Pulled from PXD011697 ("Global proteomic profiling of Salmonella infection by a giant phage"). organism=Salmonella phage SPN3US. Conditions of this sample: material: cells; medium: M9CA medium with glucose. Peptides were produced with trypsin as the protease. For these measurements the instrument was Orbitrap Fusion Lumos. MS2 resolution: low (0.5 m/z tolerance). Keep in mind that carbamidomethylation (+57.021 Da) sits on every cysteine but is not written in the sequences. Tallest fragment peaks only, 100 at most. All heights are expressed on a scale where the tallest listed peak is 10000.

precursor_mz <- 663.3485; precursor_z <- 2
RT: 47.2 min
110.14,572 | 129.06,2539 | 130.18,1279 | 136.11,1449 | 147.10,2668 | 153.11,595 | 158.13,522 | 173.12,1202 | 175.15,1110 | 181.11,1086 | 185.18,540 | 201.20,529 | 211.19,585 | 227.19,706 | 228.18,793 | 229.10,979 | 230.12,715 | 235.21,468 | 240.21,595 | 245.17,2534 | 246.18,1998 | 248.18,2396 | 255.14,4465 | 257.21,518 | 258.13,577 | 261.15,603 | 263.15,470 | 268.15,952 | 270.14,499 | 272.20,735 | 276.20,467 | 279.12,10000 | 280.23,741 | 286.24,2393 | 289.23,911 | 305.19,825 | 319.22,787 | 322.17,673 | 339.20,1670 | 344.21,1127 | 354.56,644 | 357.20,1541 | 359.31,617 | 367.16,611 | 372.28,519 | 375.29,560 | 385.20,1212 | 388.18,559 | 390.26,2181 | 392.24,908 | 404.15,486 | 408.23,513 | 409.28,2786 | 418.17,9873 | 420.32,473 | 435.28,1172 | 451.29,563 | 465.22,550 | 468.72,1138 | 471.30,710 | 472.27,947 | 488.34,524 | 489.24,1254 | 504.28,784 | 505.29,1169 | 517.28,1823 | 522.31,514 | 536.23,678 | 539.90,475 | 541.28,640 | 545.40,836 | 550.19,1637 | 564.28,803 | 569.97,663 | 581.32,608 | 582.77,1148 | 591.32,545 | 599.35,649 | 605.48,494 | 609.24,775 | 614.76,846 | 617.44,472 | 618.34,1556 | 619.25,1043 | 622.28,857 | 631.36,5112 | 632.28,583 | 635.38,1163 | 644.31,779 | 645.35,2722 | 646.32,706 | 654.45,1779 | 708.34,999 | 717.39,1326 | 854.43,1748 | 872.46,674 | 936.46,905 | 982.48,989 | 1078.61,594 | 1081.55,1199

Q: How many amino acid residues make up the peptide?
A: Length: 12 residues.

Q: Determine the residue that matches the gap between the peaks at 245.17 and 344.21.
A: For a gap of 99.04, the match is valine (V), with residue mass 99.07.

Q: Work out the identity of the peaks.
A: 147.10 -> y1, 248.18 -> y2, 319.22 -> y3, 390.26 -> y4, 505.29 -> y5, 618.34 -> y6, 717.39 -> y7, 854.43 -> y8, 982.48 -> y9, 1081.55 -> y10, 541.28 -> y10²⁺, 245.17 -> b2, 344.21 -> b3, 472.27 -> b4, 609.24 -> b5, 708.34 -> b6, 936.46 -> b8, 1078.61 -> b10, 129.06 -> y1-H2O, 372.28 -> y4-H2O, 227.19 -> b2-H2O, 591.32 -> b5-H2O, 581.32 -> a5, 654.45 -> precursor-H2O²⁺, 110.14 -> imm(H)

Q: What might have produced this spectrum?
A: PM[+15.9949]VQHVIDAATK (prob. 99%)